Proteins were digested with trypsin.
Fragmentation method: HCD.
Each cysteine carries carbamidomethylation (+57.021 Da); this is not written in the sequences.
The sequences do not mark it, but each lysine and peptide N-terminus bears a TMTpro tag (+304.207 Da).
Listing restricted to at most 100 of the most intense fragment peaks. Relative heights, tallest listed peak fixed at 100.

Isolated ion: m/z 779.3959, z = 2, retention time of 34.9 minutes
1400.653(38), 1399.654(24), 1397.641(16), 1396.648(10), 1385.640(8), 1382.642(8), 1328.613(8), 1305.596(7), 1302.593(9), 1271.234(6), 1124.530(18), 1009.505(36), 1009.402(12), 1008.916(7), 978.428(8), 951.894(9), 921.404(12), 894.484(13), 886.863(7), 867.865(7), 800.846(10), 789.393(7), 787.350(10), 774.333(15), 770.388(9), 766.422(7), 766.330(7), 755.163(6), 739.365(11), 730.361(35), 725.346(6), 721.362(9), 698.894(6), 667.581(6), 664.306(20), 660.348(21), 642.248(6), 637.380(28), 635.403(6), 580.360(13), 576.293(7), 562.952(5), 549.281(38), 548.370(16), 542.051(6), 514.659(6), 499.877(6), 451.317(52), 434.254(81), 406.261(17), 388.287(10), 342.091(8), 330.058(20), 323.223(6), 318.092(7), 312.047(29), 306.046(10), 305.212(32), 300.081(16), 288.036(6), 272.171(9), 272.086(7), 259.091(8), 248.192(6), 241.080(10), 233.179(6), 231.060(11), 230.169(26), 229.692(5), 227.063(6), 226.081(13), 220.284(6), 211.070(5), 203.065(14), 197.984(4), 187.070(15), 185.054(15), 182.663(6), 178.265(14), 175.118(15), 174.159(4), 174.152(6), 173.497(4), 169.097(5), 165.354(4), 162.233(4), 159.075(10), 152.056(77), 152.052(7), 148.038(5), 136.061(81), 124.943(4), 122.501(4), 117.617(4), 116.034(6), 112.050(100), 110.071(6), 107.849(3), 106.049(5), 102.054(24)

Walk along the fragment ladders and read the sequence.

The uncharged mass of the precursor at m/z 779.3959 (2+) is 1556.777 Da.

Start at 19.018 (water plus a proton) and follow the y series from the C-terminus:
y1 451.317: +432.299 = K(+304.21)
y2 580.360: +129.043 = E
y3 637.380: +57.020 = G
y4 766.422: +129.042 = E
y5 894.484: +128.062 = Q
y6 1009.505: +115.021 = D
y7 1124.530: +115.025 = D
Step from the last y ion to MH+: 433.25 = E with the terminal +304.21

In the b series, reading runs from the N-terminus and begins at a proton (1.007):
b1 434.254: +433.247 = E with the terminal +304.21
b2 549.281: +115.027 = D
b3 664.306: +115.025 = D
b5 921.404: +257.098 = possibly A + W, or C(+57.02) + P, or E + Q (order not shown)
b6 978.428: +57.024 = G
The last b ion falls 561.35 short of MH+ minus water, which corresponds to possibly E + K(+304.21) (order not shown)

It matches EDDQEGEK, which is 1556.782 Da by calculation.

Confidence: 99%
Annotated peaks: [(434.254, "b1"), (451.317, "y1"), (549.281, "b2"), (1009.505, "y6"), (305.212, "whole tag"), (637.380, "y3"), (102.054, "imm E"), (664.306, "b3"), (1124.530, "y7"), (406.261, "a1"), (580.360, "y2"), (894.484, "y5"), (921.404, "b5"), (770.388, "parent-H2O^2"), (978.428, "b6"), (766.422, "y4")]